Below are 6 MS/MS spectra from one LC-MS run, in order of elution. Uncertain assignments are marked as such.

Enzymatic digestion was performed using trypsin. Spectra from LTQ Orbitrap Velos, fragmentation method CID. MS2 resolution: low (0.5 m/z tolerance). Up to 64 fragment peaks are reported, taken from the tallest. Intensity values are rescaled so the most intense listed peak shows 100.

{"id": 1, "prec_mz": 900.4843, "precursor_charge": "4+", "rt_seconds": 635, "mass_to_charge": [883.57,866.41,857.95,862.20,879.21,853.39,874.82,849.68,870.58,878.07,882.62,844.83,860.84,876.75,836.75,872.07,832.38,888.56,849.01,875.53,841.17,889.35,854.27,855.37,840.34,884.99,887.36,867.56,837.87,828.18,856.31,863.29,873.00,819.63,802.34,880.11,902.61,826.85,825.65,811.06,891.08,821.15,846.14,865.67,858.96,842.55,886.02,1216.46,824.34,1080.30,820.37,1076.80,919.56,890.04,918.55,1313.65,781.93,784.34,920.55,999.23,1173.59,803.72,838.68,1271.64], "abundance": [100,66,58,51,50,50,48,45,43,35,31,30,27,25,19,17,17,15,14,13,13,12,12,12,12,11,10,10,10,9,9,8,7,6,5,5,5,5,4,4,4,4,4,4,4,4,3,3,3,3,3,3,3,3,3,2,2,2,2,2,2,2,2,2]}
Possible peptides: not identified

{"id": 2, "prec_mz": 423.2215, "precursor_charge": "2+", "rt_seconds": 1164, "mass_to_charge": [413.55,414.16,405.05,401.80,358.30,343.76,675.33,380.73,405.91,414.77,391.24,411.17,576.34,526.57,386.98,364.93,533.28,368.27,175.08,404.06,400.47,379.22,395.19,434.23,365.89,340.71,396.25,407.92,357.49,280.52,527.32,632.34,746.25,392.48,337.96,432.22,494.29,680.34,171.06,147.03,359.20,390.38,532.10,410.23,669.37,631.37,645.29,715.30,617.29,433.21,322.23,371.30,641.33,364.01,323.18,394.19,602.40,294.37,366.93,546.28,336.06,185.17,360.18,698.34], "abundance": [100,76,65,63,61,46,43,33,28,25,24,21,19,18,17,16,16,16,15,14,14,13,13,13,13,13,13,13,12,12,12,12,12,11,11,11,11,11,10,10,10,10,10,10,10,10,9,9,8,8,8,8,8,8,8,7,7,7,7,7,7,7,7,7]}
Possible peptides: unidentified

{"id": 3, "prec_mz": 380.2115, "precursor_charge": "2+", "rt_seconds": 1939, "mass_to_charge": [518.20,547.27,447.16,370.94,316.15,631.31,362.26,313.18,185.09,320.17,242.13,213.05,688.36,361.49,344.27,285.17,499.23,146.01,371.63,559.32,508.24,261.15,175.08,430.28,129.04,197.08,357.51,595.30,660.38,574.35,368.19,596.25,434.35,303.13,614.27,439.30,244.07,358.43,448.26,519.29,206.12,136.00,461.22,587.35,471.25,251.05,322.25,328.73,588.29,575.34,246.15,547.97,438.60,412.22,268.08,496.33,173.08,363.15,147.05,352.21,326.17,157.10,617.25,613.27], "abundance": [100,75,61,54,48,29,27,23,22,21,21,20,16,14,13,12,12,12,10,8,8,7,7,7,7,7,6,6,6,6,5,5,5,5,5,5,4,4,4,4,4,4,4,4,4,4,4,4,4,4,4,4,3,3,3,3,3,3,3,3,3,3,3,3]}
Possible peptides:
1) AGLAWNK (confidence 0.95)
Modified residues: none; Residues the ladder does not order: none
Ions assigned: y1 147.05 | y2 261.15 | y3 447.16 | y4 518.20 | y5 631.31 | y5++ 316.15 | y6 688.36 | b3 242.13 | b4 313.18 | b5 499.23 | b6 613.27 | y2-NH3 244.07 | y5-NH3 614.27 | b6-H2O 595.30 | a4 285.17 | parent-H2O++ 370.94 | y3 isotope 448.26 | y4 isotope 519.29

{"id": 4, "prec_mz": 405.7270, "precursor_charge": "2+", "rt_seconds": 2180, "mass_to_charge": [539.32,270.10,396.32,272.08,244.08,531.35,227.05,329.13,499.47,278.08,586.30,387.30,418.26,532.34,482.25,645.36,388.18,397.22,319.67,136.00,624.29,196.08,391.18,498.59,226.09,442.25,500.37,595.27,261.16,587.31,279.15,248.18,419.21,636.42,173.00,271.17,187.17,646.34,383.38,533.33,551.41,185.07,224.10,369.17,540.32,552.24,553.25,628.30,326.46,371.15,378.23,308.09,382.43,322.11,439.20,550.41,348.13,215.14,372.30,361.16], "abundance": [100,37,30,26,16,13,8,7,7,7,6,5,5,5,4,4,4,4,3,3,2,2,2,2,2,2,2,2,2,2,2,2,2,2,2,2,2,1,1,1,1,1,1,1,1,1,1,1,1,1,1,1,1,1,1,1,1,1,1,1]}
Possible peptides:
1) SPSPAVPR (confidence 0.55)
Ions assigned: y4 442.25 | y5 539.32 | y5++ 270.10 | a3 244.08 | b3 or y2 272.08 | parent-H2O++ 396.32 | y5 isotope 540.32

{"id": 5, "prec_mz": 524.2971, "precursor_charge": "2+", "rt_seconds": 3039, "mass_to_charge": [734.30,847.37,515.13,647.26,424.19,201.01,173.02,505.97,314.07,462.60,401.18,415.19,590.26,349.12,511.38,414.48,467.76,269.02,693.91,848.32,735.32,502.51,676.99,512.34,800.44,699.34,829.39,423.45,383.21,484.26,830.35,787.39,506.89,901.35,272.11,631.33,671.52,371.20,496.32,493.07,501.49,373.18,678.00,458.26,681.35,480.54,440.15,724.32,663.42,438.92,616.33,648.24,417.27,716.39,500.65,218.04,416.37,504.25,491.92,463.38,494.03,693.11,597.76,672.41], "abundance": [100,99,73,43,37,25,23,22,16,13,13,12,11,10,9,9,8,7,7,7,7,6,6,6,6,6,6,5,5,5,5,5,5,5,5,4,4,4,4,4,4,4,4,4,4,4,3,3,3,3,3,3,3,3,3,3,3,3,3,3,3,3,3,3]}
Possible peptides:
1) SLLSGAGLMAK (confidence 0.99)
Modified residues: none; Residues the ladder does not order: S1-L2, A6-L8
Ions assigned: y2 218.04 | y3 349.12 | y6 590.26 | y7 647.26 | y8 734.30 | y9 847.37 | y9++ 424.19 | b2 201.01 | b3 314.07 | b4 401.18 | b5 458.26 | b8 699.34 | b10 901.35 | y8-H2O 716.39 | y9-H2O 829.39 | y9-H2O++ 415.19 | b4-H2O 383.21 | b5-H2O 440.15 | b8-H2O 681.35 | a2 173.02 | a4 373.18 | parent-H2O++ 515.13 | y7 isotope 648.24 | y8 isotope 735.32 | y9 isotope 848.32

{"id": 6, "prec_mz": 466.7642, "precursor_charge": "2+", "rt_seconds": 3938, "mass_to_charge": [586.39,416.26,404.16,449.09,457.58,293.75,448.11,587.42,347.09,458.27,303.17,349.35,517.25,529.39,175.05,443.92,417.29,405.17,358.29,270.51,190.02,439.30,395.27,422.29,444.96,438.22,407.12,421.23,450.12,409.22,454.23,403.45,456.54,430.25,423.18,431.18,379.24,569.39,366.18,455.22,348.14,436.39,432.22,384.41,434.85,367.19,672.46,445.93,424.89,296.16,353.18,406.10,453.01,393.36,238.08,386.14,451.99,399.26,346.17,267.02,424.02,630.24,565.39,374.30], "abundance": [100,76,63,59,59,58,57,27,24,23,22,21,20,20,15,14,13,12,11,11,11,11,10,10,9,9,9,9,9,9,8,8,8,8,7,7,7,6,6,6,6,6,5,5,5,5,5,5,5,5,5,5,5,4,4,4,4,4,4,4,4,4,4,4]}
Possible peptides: not identified